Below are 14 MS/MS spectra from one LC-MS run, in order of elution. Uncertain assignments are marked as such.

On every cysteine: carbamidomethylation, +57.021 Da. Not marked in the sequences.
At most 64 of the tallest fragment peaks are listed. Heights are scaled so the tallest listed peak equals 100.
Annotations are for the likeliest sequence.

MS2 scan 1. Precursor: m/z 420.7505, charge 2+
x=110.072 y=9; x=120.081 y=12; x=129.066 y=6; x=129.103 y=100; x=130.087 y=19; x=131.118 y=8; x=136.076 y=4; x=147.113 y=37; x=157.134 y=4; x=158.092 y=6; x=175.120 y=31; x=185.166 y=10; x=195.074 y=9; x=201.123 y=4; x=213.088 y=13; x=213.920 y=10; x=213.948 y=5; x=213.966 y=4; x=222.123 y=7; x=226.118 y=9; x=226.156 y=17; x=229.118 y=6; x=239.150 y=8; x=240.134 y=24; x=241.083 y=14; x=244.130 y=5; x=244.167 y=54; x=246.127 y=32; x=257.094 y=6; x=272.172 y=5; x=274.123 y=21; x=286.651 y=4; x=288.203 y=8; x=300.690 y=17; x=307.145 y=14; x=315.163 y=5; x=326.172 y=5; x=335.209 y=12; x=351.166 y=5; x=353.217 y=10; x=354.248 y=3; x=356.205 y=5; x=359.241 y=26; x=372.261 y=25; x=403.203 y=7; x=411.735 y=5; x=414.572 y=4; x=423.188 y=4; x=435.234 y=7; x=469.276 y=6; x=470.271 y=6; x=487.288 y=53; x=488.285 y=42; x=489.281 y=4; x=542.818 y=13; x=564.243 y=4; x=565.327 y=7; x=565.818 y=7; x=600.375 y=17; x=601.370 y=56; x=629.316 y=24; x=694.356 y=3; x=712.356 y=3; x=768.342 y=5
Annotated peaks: y1 = 175.120 | y2 = 288.203 | y3 = 359.241 | y4 = 488.285 | y5 = 601.370 | b2 = 240.134 | b3 = 353.217 | y1-NH3 = 158.092 | y4-H2O = 470.271 | b2-H2O = 222.123 | b3-H2O = 335.209
First choice: [Gln->pyro-Glu]-QKLEAIR
Confidence: moderate
Other possibilities: -
Observed mass: 839.486 Da

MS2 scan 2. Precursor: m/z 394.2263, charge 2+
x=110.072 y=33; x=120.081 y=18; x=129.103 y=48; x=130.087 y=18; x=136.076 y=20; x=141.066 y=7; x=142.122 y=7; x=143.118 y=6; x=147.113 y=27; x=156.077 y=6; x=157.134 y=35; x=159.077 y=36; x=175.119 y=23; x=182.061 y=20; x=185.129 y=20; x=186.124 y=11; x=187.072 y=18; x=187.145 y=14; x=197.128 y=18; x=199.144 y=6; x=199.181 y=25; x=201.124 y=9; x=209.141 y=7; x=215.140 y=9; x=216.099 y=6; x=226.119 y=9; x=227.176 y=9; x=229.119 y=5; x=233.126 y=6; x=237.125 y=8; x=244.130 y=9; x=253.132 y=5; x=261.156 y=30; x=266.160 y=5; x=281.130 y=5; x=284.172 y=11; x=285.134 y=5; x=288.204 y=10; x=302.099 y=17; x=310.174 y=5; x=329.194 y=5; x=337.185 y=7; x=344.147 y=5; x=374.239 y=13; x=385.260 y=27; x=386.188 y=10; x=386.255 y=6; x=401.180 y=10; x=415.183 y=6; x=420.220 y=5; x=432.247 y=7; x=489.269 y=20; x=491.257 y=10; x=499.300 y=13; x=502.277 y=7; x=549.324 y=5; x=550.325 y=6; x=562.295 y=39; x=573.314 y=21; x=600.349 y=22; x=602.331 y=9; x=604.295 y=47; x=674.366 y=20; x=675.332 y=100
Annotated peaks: y1 = 147.113 | y2 = 284.172 | y4 = 502.277 | y5 = 573.314 | y6 = 674.366 | b2 = 215.140 | y1-H2O = 129.103 | y1-NH3 = 130.087 | y2-H2O = 266.160 | b2-H2O = 197.128 | a2 = 187.145 | imm. H = 110.072 | imm. F = 120.081
First choice: LTAAFHK
Confidence: strong
Other possibilities: -
Mods: none
Observed mass: 786.438 Da

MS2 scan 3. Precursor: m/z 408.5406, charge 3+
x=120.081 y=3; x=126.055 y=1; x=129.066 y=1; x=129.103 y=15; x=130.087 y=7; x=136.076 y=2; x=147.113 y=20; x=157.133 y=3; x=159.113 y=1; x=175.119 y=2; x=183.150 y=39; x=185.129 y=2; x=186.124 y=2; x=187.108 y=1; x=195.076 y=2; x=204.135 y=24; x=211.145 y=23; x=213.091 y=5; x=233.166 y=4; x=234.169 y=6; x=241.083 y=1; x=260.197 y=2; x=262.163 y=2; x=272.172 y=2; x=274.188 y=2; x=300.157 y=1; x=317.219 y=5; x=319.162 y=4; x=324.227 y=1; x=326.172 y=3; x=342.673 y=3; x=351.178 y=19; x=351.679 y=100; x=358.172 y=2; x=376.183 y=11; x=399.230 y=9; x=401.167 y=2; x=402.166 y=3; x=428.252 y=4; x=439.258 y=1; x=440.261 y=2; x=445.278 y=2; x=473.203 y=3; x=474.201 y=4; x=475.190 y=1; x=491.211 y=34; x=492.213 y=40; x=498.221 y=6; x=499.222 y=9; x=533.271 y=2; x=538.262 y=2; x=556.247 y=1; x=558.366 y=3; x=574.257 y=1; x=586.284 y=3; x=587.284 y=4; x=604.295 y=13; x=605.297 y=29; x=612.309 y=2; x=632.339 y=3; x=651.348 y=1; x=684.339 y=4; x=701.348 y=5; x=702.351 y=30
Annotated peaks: nothing assigned
First choice: unknown
Observed mass: 1222.600 Da

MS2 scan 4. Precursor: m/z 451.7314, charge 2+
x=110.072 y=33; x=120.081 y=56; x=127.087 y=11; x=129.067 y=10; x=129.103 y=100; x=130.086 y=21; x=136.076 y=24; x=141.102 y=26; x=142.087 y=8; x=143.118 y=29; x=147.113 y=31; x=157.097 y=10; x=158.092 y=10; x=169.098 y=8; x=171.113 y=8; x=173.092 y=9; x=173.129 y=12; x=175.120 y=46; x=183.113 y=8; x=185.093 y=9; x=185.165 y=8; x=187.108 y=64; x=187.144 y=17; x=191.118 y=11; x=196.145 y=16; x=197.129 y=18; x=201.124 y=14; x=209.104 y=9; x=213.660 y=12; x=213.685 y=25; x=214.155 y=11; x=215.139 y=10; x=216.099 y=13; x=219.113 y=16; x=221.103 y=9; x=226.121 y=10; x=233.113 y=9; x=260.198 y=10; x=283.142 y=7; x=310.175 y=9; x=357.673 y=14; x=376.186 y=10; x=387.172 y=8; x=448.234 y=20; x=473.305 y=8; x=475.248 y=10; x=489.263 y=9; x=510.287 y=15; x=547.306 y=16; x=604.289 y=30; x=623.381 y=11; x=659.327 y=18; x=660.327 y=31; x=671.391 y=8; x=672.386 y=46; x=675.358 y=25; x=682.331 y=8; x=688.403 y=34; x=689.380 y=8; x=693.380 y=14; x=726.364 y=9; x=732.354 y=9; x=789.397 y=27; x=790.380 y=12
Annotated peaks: nothing assigned
First choice: unassigned
Observed mass: 901.448 Da

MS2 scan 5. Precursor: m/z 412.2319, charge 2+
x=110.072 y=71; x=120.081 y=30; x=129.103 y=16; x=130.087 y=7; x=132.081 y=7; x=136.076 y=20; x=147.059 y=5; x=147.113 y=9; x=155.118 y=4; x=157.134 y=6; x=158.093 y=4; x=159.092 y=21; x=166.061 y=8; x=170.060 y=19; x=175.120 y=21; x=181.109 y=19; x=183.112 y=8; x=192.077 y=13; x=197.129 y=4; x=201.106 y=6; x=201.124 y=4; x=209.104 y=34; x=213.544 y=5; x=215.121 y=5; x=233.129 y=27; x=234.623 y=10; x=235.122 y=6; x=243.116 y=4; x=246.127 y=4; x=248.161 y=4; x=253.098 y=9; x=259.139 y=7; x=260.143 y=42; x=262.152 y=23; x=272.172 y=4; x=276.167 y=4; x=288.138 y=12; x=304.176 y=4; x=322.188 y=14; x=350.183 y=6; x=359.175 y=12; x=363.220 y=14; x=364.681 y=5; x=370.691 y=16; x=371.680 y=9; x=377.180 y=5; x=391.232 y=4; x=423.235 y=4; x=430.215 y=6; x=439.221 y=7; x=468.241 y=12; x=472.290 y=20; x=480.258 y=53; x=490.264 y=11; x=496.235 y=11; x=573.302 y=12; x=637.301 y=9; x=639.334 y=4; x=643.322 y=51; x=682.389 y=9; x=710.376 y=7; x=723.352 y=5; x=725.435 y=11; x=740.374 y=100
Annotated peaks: y1 = 147.113 | y2 = 248.161 | y5 = 639.334 | y6 = 710.376 | y1-H2O = 129.103 | y1-NH3 = 130.087 | a2 = 157.134 | imm. Y = 136.076
First choice: IADYLTK
Confidence: very weak
Other possibilities: LASYLEK (very weak)
Another sequence also explains some of the peaks.
Observed mass: 822.449 Da

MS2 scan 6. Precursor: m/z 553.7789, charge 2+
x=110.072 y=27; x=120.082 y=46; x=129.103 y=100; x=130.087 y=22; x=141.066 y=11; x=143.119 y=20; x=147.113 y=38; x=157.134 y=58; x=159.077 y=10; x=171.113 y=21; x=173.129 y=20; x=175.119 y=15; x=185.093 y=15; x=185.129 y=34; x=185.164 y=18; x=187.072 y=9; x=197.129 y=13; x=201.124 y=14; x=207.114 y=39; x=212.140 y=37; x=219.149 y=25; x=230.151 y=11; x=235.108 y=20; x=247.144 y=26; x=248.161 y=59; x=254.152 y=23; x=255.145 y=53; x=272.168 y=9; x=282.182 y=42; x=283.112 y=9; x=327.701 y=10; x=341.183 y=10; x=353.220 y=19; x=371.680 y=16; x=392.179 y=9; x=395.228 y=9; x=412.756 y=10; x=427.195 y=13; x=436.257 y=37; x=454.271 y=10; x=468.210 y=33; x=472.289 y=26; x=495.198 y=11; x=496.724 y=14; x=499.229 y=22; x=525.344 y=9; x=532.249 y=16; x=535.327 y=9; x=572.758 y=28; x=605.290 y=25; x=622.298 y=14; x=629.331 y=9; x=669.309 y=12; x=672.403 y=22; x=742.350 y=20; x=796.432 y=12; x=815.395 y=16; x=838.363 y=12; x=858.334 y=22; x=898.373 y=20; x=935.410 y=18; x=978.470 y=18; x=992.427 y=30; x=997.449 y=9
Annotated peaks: y1 = 147.113 | y3 = 395.228 | y5 = 629.331 | y7 = 815.395 | y1-H2O = 129.103 | y1-NH3 = 130.087 | imm. F = 120.082
First choice: KYADYATFK
Confidence: moderate
Other possibilities: KYADYAFTK (very weak)
Two adjacent residues could be the other way round.
Observed mass: 1105.543 Da

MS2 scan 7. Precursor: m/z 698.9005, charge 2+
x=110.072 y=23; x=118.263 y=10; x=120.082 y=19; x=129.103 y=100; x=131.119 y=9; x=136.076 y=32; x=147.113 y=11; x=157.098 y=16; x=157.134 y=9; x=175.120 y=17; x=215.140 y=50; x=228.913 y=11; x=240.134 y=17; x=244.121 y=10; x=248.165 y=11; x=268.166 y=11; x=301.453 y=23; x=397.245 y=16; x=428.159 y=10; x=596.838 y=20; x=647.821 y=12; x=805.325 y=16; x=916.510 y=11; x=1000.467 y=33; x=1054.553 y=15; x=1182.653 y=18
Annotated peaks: nothing assigned
First choice: not identified
Observed mass: 1395.786 Da

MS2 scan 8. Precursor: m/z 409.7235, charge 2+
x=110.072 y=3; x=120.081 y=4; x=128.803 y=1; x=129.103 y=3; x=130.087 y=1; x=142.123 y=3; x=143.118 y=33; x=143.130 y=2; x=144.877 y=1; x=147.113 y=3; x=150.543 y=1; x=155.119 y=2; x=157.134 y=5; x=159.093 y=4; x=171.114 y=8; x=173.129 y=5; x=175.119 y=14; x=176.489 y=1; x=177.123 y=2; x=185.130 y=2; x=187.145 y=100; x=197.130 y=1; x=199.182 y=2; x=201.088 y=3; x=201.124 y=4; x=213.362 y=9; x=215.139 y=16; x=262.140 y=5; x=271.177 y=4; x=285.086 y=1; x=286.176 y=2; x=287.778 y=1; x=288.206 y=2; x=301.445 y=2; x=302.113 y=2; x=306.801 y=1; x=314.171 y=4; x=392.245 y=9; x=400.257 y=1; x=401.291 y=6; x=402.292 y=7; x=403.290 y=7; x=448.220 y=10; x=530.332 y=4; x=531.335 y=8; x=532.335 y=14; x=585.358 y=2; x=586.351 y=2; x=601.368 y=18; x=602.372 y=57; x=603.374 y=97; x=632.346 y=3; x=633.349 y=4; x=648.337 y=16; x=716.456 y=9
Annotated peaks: y1 = 147.113 | y2 = 262.140 | y3 = 448.220 | y5 = 648.337 | b2 = 171.114 | y1-H2O = 129.103 | y1-NH3 = 130.087 | a2 = 143.118 | imm. W = 159.093
First choice: GLSIWDK
Confidence: weak
Other possibilities: -
Observed mass: 817.432 Da
Another precursor seems to contribute: TLAELIR, 2+, precursor 408.25. Ions: y1 = 175.119 | b2 = 215.139 | b3 = 286.176 | y2 = 288.206 | y3 = 401.291 | y4 = 530.332 | y5 = 601.368

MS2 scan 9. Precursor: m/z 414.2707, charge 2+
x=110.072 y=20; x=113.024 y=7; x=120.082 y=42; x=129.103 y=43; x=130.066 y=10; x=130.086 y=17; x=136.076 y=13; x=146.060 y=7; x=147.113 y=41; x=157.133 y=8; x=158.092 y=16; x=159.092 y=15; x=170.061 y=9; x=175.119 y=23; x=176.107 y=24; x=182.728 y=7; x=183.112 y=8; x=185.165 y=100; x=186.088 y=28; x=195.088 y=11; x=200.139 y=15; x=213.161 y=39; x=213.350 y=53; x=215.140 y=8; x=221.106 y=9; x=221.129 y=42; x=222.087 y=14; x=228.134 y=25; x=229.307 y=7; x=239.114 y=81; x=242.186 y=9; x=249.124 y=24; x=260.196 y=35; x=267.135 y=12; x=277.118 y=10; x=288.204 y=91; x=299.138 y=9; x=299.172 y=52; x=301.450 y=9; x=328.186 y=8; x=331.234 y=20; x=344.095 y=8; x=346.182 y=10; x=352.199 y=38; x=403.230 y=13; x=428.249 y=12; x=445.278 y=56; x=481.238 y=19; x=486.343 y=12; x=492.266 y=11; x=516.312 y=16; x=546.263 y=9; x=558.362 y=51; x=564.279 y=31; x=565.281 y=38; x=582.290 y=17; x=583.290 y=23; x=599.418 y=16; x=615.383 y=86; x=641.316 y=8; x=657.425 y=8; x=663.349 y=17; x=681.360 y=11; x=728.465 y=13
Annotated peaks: y1 = 175.119 | y2 = 288.204 | y3 = 403.230 | y4 = 516.312 | y5 = 615.383 | y6 = 728.465 | b2 = 213.161 | y1-NH3 = 158.092 | a2 = 185.165 | internal VLD = 328.186
First choice: VIVLDIR
Confidence: strong
Other possibilities: -
Mods: none
Observed mass: 826.527 Da

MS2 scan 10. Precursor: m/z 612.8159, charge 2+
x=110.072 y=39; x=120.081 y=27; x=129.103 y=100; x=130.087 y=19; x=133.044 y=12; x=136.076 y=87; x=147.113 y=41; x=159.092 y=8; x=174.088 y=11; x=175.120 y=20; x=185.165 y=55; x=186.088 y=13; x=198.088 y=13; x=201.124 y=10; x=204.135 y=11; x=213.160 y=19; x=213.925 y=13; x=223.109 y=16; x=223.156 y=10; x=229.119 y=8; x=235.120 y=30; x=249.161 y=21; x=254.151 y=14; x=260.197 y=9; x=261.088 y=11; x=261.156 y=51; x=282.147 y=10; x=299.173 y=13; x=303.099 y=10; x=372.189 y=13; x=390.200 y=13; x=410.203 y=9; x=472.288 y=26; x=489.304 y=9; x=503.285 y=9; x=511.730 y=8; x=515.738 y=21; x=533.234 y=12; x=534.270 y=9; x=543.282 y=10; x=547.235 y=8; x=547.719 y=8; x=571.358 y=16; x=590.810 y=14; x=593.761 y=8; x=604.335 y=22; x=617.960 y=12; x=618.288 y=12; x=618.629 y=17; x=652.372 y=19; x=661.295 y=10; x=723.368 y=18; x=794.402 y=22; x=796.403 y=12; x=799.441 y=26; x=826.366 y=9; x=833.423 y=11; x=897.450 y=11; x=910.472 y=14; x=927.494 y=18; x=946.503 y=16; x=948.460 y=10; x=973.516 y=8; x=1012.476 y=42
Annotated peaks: y1 = 147.113 | y7 = 796.403 | y8 = 897.450 | y9 = 1012.476 | b2 = 213.160 | y1-H2O = 129.103 | y1-NH3 = 130.087 | a2 = 185.165 | imm. F = 120.081 | imm. W = 159.092
First choice: IVDTGFSATWK
Confidence: moderate
Other possibilities: -
Observed mass: 1223.617 Da
Another precursor seems to contribute: QGIQFYTQIK, 2+, precursor 613.33. Ions: b2 = 186.088 | y2 = 260.197 | b3 = 299.173 | y4 = 489.304 | y5 = 652.372 | y6 = 799.441 | y7 = 927.494

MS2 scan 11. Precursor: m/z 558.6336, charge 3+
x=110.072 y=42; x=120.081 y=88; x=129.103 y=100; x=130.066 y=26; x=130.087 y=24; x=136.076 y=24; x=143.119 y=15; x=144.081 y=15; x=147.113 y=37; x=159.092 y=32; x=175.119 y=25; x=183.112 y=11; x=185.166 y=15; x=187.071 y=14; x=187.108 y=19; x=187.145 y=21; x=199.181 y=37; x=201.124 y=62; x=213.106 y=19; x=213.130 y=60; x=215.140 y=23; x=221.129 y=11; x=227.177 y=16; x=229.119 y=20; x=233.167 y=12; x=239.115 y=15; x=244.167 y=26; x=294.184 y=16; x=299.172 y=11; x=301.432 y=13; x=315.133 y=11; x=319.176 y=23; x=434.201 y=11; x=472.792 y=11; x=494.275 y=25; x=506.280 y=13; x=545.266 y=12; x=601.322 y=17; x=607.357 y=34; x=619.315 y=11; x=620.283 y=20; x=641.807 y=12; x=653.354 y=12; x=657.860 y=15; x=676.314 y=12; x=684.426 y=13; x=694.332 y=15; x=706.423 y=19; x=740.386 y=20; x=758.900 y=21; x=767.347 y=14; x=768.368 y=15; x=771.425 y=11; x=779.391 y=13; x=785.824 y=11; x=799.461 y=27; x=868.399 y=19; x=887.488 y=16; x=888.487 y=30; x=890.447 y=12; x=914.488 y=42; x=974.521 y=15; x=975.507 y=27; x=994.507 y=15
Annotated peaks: nothing assigned
First choice: no reliable match
Observed mass: 1672.879 Da

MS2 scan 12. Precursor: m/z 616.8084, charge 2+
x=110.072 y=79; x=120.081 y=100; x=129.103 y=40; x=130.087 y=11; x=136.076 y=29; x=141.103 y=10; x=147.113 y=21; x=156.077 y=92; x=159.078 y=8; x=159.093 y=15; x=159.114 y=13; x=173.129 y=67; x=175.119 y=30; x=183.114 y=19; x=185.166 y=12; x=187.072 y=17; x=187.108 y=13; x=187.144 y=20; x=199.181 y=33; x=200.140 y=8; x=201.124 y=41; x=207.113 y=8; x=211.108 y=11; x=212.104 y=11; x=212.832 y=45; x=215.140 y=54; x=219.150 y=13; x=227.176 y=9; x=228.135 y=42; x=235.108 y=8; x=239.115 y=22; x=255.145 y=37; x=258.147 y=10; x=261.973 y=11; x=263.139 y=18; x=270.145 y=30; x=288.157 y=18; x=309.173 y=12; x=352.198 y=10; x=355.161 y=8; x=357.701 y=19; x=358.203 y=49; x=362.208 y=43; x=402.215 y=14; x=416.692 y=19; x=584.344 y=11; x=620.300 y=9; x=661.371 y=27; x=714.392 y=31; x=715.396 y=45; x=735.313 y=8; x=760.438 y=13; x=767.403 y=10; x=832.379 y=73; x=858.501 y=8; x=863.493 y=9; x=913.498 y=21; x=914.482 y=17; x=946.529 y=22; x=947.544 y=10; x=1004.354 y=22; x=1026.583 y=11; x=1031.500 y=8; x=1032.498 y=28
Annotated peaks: y1 = 175.119 | y4 = 620.300 | y6 = 832.379 | y6++ = 416.692 | y8 = 1032.498 | b2 = 201.124 | b3 = 288.157 | b2-H2O = 183.114 | b3-H2O = 270.145 | a2 = 173.129 | imm. W = 159.093
First choice: SLSLPDCWVR
Confidence: strong
Other possibilities: -
Mods: only the fixed ones
Observed mass: 1231.602 Da

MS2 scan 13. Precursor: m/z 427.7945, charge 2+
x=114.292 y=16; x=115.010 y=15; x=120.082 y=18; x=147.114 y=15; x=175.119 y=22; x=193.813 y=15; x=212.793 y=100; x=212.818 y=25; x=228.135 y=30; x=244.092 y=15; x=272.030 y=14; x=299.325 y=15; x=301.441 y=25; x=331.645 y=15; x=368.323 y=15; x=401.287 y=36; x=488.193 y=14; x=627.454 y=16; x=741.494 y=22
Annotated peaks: nothing assigned
First choice: no confident match
Observed mass: 853.574 Da

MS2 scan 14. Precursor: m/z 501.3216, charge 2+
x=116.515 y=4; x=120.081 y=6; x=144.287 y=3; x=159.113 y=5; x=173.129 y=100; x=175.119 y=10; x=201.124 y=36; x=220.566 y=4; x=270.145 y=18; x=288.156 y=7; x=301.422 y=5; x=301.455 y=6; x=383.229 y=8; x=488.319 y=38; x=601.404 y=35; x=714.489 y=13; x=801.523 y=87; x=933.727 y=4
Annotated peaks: y1 = 175.119 | y4 = 488.319 | y5 = 601.404 | y6 = 714.489 | y7 = 801.523 | b2 = 201.124 | b3 = 288.156 | b3-H2O = 270.145 | b4-H2O = 383.229 | a2 = 173.129
First choice: SLSLLSLLR
Confidence: strong
Other possibilities: -
Mods: none
Observed mass: 1000.629 Da

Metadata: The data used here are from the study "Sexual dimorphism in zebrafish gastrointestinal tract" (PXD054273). Species sampled: Danio rerio. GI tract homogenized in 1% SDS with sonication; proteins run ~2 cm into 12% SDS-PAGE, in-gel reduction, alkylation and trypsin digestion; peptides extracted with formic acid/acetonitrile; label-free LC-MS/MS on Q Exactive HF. Sample details: material: gastrointestinal tract. Peptides were produced with trypsin as the protease. Peptides were fragmented with HCD and the spectra were recorded on Q Exactive HF.